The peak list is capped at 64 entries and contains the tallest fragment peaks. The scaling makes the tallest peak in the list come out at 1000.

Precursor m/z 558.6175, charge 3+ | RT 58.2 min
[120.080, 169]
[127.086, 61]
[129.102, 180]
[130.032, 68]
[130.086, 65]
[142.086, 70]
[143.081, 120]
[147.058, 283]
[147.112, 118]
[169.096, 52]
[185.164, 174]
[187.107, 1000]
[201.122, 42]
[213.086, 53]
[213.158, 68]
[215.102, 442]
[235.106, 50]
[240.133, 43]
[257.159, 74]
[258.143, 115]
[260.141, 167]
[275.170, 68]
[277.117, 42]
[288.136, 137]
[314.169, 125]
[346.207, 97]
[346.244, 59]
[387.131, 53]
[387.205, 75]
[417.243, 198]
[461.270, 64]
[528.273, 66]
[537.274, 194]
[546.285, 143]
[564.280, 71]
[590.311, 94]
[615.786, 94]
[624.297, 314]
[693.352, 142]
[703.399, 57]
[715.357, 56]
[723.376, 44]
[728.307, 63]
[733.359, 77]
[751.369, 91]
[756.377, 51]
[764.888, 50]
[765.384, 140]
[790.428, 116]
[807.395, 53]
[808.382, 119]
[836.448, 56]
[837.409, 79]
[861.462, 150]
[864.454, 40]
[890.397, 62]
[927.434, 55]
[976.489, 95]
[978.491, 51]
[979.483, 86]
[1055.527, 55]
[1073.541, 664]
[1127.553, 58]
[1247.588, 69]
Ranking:
1) DVVIC[Propionamide]PDASLEDAKK 99%
Modified residues: propionamide on C5
Molecular formula: C71H120N18O26S
Calculated mass: 1672.8342 Da
Mass error: -2.1 ppm
Explained intensity: 61%
Bond coverage: 12 of 14
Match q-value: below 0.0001
Taxon: Homo sapiens
Observed mass: 1672.831 Da
Stretches of unproven order: D1-V2, A13-K14
Peak annotations:
- y1-H2O, 129.10
- y1-NH3, 130.09
- y1, 147.11
- VI-CO internal, 185.16
- a2, 187.11
- SL internal, 201.12
- PD internal, 213.09
- VI internal, 213.16
- b2, 215.10
- IC[Propionamide]-CO internal, 260.14
- IC[Propionamide] internal, 288.14
- b3, 314.17
- y3, 346.24
- C[Propionamide]PD internal, 387.13
- y7-NH3++, 387.21
- y4, 461.27
- y10-H2O++, 528.27
- y10++, 537.27
- y5, 590.31
- y11-NH3++, 615.79
- y11++, 624.30
- y6, 703.40
- y7, 790.43
- y8, 861.46
- y9, 976.49
- y10-H2O, 1055.53
- y10, 1073.54
- y11, 1247.59

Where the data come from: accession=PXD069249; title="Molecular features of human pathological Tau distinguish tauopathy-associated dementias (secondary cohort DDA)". Source organism: Homo sapiens. Sample conditions: material: brain tissue, Brodmann area 39; extract: sarkosyl-insoluble fraction; clinical group: corticobasal degeneration. Peptides were produced with trypsin as the protease. Mass spectrometer Q Exactive HF, fragmentation HCD.